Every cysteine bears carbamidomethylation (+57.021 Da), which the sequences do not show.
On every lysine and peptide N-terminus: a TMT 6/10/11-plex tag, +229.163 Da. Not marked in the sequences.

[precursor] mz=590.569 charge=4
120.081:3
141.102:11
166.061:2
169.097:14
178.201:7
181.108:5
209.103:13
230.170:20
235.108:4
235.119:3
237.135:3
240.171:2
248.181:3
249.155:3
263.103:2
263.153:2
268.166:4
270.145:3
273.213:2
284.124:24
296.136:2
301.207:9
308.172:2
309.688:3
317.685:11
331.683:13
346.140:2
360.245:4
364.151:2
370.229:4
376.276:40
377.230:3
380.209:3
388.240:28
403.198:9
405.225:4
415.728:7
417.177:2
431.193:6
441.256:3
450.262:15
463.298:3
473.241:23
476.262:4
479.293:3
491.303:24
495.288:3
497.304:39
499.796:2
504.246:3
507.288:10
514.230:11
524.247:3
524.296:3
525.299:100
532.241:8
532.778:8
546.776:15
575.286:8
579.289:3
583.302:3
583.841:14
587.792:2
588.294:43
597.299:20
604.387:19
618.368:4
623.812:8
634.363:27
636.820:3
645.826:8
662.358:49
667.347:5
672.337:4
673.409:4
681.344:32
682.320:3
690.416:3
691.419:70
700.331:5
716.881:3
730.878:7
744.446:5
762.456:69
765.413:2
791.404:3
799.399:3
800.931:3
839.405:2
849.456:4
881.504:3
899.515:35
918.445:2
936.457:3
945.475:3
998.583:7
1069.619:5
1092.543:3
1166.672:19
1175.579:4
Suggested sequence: ASHHPADFTPAVHASLDK
Probability: 99%
Could also be: none found
Formula: C100[13C]8H165N27[15N]2O30
Monoisotopic mass: 2358.2486 Da
Share of listed intensity explained: 87%
Bonds covered: 17 of 17
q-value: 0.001
Peptide ends: one end was not made by the enzyme
Marked peaks: 120.081 -> immonium F; 141.102 -> PA-CO internal; 169.097 -> PA internal; 181.108 -> HA-CO internal; 209.103 -> HA internal; 230.170 -> whole tag; 235.108 -> DF-CO internal; 235.119 -> HP internal; 237.135 -> VH internal; 263.103 -> DF internal; 263.153 -> b_3++; 268.166 -> PAV internal; 270.145 -> TPA internal; 273.213 -> a_1; 284.124 -> PAD internal; 296.136 -> HAS internal; 301.207 -> b_1; 308.172 -> AVH internal; 331.683 -> b_4++; 346.140 -> DFT-H2O internal; 360.245 -> a_2; 364.151 -> DFT internal; 370.229 -> b_2-H2O; 376.276 -> y_1; 380.209 -> b_5++; 388.240 -> b_2; 405.225 -> PAVH internal; 415.728 -> b_6++; 431.193 -> PADF internal; 441.256 -> y_6-H2O++; 450.262 -> y_6++; 473.241 -> b_7++; 476.262 -> PAVHA internal; 491.303 -> y_2; 497.304 -> a_3; 499.796 -> y_7++; 507.288 -> b_3-H2O; 525.299 -> b_3; 532.241 -> PADFT internal; 546.776 -> b_8++; 583.841 -> y_9++; 588.294 -> b_9-H2O++; 597.299 -> b_9++; 604.387 -> y_3; 634.363 -> y_10++; 636.820 -> b_10-H2O++; 645.826 -> b_10++; 662.358 -> b_4; 672.337 -> b_11-H2O++; 673.409 -> y_4-H2O; 681.344 -> b_11++; 691.419 -> y_4; 730.878 -> b_12++; 744.446 -> y_5-H2O; 762.456 -> y_5; 765.413 -> y_12++; 800.931 -> y_13++; 849.456 -> y_14++; 881.504 -> y_6-H2O; 899.515 -> y_6; 945.475 -> b_7; 998.583 -> y_7; 1069.619 -> y_8; 1092.543 -> b_8; 1166.672 -> y_9; 1175.579 -> b_9-H2O

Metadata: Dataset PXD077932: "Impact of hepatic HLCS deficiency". The sample was taken from Mus musculus. Experimental condition: run type: fraction series; material: liver; genotype: Hlcs floxed; time: 24 h fasted; tmt mix: eGFP-injected control and iCre-injected Hlcs liver knockout; fraction: 2. The protein sample was treated with trypsin for digestion. Spectra were recorded on Orbitrap Fusion Lumos using HCD fragmentation.